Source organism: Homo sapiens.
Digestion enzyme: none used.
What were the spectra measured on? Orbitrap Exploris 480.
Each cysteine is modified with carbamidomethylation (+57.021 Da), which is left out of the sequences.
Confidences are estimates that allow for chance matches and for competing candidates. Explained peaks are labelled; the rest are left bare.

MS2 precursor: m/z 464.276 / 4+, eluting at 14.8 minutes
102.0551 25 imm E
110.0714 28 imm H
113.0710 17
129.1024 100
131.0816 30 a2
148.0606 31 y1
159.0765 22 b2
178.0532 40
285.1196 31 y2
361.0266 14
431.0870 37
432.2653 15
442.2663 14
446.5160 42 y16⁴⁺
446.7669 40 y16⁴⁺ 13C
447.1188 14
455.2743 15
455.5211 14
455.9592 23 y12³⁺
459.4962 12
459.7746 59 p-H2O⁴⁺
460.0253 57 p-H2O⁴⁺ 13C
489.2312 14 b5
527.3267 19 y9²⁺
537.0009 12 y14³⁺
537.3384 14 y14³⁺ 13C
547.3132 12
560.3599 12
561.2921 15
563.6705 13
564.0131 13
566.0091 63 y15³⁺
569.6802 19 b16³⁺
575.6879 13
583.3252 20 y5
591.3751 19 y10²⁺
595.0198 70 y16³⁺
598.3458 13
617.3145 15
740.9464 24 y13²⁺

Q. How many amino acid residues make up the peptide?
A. 17 residues long.

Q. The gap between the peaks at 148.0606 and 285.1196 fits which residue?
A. gap=137.0590; residue=histidine (H); residue mass=137.0589

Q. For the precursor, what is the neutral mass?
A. From (m/z − 1.00728) × 4 we get 1853.075 Da.

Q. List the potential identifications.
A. ASSKDAIKKKLTGIKHE
Posterior probability: 0.99